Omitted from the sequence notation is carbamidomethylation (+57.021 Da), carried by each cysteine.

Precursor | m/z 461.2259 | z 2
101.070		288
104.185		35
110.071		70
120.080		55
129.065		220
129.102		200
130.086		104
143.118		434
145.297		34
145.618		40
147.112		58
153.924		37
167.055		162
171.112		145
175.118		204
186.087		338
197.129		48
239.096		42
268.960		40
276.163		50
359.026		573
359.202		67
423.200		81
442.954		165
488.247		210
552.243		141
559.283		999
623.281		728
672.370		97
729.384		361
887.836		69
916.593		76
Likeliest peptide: GAGLAEM(+15.99)TR
Estimated confidence: very high, 99%
Alternatives: none close
Modified residues: oxidation on M7
Formula: C36H64N12O14S
Error: -1.4 ppm
Bond coverage: 7 of 8
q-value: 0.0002
From protein: Pyruvate, phosphate dikinase (HMPREF9195_01459, A0AA87NQM2)
Protein positions: 29-37
Peaks accounted for: {"a2": 101.070, "b2": 129.065, "y1": 175.118, "b3": 186.087, "y2": 276.163, "y3-CH4SO": 359.202, "y3": 423.200, "y4-CH4SO": 488.247, "y4": 552.243, "y5-CH4SO": 559.283, "y5": 623.281, "y6-CH4SO": 672.370, "y7-CH4SO": 729.384}

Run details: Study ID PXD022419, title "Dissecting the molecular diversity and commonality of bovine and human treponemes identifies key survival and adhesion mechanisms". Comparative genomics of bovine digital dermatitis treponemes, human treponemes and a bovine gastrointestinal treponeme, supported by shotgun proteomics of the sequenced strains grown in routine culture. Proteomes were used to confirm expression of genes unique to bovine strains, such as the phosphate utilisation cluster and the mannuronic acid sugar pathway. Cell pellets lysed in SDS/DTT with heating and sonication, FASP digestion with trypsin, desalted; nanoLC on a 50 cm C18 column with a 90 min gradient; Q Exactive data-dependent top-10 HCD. Conditions of this sample: material: cell pellet. The proteins were cleaved with trypsin. What were the spectra measured on? Q Exactive.